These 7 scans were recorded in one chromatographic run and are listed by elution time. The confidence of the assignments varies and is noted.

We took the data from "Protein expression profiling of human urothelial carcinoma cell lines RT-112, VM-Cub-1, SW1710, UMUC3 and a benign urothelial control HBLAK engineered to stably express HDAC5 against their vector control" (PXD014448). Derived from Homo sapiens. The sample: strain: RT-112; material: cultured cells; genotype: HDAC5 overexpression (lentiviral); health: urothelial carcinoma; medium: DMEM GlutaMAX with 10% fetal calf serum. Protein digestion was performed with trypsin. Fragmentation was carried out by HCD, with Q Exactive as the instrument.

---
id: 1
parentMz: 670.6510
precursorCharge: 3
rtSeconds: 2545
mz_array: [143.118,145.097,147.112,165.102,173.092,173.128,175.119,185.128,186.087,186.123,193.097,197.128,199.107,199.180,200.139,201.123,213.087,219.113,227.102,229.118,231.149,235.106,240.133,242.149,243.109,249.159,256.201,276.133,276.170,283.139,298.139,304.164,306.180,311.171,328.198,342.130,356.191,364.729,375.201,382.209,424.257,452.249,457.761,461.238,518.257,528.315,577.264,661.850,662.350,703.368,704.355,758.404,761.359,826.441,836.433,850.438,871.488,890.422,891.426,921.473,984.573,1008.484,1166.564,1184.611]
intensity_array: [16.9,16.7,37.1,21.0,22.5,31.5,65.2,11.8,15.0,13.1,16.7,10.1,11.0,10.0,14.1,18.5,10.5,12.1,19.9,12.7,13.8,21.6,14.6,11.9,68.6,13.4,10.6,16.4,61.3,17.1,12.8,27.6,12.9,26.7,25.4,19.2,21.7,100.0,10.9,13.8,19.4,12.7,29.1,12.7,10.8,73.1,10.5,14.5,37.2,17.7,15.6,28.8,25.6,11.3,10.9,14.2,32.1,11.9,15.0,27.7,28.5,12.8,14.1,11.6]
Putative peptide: [+57.0215]-VFANPEDC[+57.0215]VAFGKGENAK (medium)
What each peak is: y1 147.112, y2-H2O 200.139, y2-NH3 201.123, a2 276.170, b2 304.164, b3 375.201, y4 461.238, y5 518.257, y7 703.368, y14++ 761.359, y8 850.438, y9 921.473

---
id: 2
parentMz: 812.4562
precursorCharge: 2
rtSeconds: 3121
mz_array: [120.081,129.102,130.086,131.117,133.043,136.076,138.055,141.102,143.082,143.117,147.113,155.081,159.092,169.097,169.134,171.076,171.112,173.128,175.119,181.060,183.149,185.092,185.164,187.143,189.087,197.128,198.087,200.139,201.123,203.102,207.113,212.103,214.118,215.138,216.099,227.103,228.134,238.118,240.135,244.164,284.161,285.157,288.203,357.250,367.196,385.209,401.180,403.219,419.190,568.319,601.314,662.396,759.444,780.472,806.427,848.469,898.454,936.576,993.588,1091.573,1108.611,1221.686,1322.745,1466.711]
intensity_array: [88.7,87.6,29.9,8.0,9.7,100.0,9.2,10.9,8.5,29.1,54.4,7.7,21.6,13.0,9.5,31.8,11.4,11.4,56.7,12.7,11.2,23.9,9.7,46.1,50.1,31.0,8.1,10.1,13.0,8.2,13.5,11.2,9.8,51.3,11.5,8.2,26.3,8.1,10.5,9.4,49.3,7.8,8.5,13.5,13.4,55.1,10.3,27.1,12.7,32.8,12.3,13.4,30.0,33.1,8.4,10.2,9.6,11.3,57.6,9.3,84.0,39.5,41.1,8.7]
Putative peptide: STITLDGGVLVH[+57.0215]VQK (medium)
What each peak is: y1-H2O 129.102, y1-NH3 130.086, y1 147.113, b2-H2O 171.076, b2 189.087, internal-GGV 214.118, b3-H2O 284.161, b4-H2O 385.209, b4 403.219, y4 568.319, y6 780.472, y9 993.588, y10-NH3 1091.573, y10 1108.611, y11 1221.686, y12 1322.745

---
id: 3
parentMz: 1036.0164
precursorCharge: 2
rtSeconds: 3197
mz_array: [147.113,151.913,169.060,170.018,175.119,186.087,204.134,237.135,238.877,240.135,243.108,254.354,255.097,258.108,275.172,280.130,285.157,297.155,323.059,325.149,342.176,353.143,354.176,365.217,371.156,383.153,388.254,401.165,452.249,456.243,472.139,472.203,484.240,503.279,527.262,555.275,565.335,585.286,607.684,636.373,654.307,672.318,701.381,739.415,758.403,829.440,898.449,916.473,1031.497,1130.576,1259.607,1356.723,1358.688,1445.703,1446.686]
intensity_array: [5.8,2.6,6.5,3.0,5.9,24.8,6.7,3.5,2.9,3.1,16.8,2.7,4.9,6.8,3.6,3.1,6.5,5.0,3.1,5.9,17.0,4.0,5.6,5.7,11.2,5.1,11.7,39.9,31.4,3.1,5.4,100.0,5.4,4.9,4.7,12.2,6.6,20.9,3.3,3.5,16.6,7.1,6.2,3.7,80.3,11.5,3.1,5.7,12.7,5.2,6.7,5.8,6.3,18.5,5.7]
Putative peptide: no peptide assigned

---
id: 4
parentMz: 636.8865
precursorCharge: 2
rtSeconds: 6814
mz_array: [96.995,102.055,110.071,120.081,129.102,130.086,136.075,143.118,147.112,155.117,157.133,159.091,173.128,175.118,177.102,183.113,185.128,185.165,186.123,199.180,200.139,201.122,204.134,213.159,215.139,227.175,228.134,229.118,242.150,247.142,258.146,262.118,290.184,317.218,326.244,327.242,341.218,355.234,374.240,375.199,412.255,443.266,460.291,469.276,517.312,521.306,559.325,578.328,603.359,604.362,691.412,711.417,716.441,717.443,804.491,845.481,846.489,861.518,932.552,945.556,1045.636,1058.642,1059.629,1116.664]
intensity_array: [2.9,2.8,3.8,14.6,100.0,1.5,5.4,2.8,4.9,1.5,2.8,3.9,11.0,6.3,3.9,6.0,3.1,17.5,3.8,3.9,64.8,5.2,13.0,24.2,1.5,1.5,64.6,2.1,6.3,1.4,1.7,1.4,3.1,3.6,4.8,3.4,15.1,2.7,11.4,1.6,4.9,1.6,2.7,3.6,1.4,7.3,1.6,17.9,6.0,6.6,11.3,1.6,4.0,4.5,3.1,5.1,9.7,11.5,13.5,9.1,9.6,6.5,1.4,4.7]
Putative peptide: [+57.0215]-VALAGLLGFGLGK (medium)
What each peak is: immonium F 120.081, a1 129.102, y1-NH3 130.086, y1 147.112, internal-AL-CO 157.133, internal-AL 185.128, y2-H2O 186.123, internal-LL-CO 199.180, a2 200.139, y2 204.134, internal-LL 227.175, b2 228.134, internal-LAG 242.150, internal-GFG 262.118, y3 317.218, b3 341.218, internal-LAGL 355.234, y4 374.240, internal-LGFG 375.199, b4 412.255, b5 469.276, y5 521.306, y6 578.328, y7 691.412, y8 804.491, y9 861.518, y10 932.552, y11 1045.636

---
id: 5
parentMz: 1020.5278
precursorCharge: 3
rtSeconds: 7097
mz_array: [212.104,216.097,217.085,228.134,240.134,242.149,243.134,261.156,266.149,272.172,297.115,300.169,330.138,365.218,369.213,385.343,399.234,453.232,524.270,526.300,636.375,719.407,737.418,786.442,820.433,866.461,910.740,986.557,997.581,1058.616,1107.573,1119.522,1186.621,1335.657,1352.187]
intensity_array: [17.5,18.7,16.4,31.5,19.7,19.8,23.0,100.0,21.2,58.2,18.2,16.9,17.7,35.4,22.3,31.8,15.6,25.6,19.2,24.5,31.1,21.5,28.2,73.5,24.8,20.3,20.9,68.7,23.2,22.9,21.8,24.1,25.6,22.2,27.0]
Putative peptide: ELLTRHC[+57.0215]QLLETPESWAKETFLTQK picked at isotope +1 (low)
What each peak is: b2 243.134, y6++ 369.213, y5 636.375, y6-H2O 719.407, y6 737.418, y7 866.461, y22++ 1352.187

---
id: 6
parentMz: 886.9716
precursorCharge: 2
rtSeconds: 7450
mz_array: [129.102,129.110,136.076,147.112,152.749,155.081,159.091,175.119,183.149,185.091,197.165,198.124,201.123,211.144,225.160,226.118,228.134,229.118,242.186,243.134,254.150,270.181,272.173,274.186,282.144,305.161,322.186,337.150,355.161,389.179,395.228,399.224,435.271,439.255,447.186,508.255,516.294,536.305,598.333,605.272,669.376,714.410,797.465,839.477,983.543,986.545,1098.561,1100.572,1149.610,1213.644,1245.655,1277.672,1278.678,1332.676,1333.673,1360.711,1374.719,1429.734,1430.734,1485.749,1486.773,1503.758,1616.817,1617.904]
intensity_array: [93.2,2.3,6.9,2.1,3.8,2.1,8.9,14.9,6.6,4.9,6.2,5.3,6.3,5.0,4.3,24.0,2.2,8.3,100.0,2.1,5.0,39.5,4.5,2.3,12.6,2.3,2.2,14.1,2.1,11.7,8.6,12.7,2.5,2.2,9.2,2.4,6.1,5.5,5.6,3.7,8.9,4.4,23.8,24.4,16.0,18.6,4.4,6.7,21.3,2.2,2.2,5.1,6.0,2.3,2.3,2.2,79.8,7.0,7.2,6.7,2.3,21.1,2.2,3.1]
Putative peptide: [+57.0215]-VIEPQYFGLAYLFR (medium)
What each peak is: a1 129.102, immonium Y 136.076, y1 175.119, internal-PQ-CO 198.124, internal-PQ 226.118, a2 242.186, internal-IE 243.134, b2 270.181, y2-NH3 305.161, y2 322.186, internal-EPQ-H2O 337.150, internal-EPQ 355.161, internal-PQY 389.179, b3 399.224, y3 435.271, y4 598.333, y5 669.376, y7 839.477, y8 986.545, y9 1149.610, y10 1277.672, y10 M+1 1278.678, y11 1374.719, y12-H2O 1485.749, y12 1503.758

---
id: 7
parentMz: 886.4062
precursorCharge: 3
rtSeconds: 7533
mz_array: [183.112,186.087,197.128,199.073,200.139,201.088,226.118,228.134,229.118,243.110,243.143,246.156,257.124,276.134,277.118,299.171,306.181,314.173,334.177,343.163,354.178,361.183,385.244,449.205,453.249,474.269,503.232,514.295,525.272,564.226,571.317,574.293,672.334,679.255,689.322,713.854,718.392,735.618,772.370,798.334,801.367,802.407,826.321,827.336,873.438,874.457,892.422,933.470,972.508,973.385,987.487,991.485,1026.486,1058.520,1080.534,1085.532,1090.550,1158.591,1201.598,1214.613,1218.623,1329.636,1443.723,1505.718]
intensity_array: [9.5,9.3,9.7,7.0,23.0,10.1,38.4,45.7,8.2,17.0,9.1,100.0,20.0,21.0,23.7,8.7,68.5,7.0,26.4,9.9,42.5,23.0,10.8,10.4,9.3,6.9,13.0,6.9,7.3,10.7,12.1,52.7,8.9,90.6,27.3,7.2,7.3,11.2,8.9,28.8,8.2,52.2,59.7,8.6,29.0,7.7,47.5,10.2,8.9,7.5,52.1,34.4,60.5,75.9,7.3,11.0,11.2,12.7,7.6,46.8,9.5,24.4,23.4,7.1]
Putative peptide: [+57.0215]-IYDDDFFQNLDGVANALDNVDAR (medium)
What each peak is: internal-AN 186.087, internal-NL-CO 200.139, internal-NL 228.134, internal-LD 229.118, internal-QN 243.110, y2 246.156, internal-ANA 257.124, internal-FQ 276.134, internal-NAL 299.171, a2 306.181, b2 334.177, internal-NLD 343.163, y3 361.183, b3 449.205, b4 564.226, y5 574.293, b5 679.255, y6 689.322, a6 798.334, y7 802.407, b6 826.321, y8 873.438, b7 973.385, y9 987.487, y10 1058.520, y12 1214.613, y13 1329.636